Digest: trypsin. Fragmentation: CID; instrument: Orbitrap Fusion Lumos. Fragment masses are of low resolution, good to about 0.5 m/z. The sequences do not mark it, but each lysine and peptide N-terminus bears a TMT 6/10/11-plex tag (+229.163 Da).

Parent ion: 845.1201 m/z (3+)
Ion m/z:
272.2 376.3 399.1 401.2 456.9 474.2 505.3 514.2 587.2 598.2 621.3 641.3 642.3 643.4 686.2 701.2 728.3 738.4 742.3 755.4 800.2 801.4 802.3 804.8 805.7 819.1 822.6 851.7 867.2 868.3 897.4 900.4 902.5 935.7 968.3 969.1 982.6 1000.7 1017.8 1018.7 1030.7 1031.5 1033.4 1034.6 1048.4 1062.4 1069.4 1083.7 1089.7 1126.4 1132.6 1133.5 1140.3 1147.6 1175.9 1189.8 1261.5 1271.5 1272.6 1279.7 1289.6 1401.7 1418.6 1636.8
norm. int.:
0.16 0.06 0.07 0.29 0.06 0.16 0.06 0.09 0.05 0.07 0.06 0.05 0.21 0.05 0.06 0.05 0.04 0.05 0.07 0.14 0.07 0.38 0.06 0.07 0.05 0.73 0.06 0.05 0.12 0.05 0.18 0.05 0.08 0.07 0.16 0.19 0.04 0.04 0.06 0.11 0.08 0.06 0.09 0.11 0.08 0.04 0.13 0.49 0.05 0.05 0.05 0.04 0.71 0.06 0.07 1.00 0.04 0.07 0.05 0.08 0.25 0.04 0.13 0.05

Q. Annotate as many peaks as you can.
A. 1189.8 (b17(2+)), 819.1 (b10(2+)), 1140.3 (b16(2+)), 1083.7 (b15(2+)), 801.4 (b5), 897.4 (y8), 968.3 (b13(2+)), 474.2 (b2), 867.2 (y13(2+)), 1033.4 (b7), 1279.7 (b9), 1030.7 (y16(2+)), 800.2 (y7), 598.2 (y5), 686.2 (b4), 802.3 (b5+i), 1636.8 (b10), 587.2 (b3), 1132.6 (b8), 1401.7 (y10), 1133.5 (b8+i)

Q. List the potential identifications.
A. EDIVDTMVFKPSDVMLVH, 0.99

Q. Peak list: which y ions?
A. y5, y7, y8, y10, y13 and y16.

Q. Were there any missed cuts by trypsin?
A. It has none.

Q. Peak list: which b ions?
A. b2, b3, b4, b5, b7, b8, b9, b10, b13, b15, b16 and b17.